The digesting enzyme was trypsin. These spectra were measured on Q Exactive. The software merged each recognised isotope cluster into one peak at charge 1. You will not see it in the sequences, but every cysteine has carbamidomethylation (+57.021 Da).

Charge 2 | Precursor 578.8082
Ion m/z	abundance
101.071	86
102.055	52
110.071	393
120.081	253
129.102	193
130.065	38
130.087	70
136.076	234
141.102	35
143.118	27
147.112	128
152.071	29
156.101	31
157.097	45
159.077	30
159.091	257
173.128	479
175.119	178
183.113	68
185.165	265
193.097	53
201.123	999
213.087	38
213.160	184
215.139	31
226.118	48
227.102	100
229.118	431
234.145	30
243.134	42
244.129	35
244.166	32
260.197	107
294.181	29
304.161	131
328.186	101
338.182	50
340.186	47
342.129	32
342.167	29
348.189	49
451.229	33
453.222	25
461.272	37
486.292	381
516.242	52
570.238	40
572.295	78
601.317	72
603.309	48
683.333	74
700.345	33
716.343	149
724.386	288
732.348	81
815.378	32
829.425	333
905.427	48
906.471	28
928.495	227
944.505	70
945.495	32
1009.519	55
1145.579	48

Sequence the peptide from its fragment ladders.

A precursor at m/z 578.8082 with charge 2+ means a neutral mass of 1155.602 Da.

Take water plus a proton (19.018) as the start and read the y series from the C-terminus:
y1 147.112: +128.094 = K
y2 260.197: +113.085 = L/I
y4 486.292: +226.095 = tentatively E + P, order unknown
y5 601.317: +115.025 = D
y6 716.343: +115.026 = D
y7 829.425: +113.082 = L/I
y8 928.495: +99.070 = V
Interval from the last y ion to the full peptide (MH+): 228.11 = tentatively D + L/I, or E + V, order unknown

b ladder from the N-terminus, baseline proton = 1.007:
b2 229.118: +228.111 = tentatively D + L/I, or E + V, or M + P, order unknown
b3 328.186: +99.068 = V

Combined: <gap 228.111>VLDD<gap 226.095>LK. These steps give only the mass of each gap. L is written for L/I.

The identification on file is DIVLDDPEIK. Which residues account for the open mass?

The gap of 228.111 is DI, calculated 228.111.
The gap of 226.095 is PE, calculated 226.095.
Peptide mass: 1155.602 Da (calculated).

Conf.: firm, 99%
What each peak is: 201.123 = a2; 229.118 = b2; 486.292 = y4; 829.425 = y7; 928.495 = y8; 129.102 = y1-H2O; 716.343 = y6; 147.112 = y1; 260.197 = y2; 328.186 = b3; 601.317 = y5; 130.087 = y1-NH3; 102.055 = Imm-E; 340.186 = int. PEI; 342.129 = int. DPE